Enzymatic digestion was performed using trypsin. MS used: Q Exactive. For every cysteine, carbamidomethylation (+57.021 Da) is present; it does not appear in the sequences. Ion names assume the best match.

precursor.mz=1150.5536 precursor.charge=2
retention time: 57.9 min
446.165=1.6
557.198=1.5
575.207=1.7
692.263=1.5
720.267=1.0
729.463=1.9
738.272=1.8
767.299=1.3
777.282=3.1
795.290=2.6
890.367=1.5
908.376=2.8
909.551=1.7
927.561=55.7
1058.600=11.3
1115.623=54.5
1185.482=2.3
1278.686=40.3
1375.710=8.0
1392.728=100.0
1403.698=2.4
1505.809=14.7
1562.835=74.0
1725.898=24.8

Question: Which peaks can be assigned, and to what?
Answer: 729.463 y6, 927.561 y8, 1058.600 y9, 1115.623 y10, 1278.686 y11, 1392.728 y12, 1505.809 y13, 1562.835 y14, 1725.898 y15, 446.165 b4, 575.207 b5, 738.272 b6, 795.290 b7, 908.376 b8, 1185.482 b10, 909.551 y8-H2O, 1375.710 y12-NH3, 557.198 b5-H2O, 720.267 b6-H2O, 777.282 b7-H2O, 890.367 b8-H2O, 767.299 a7

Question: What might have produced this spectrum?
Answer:
- SGWDEYGINYGMPTSQLIIR	99%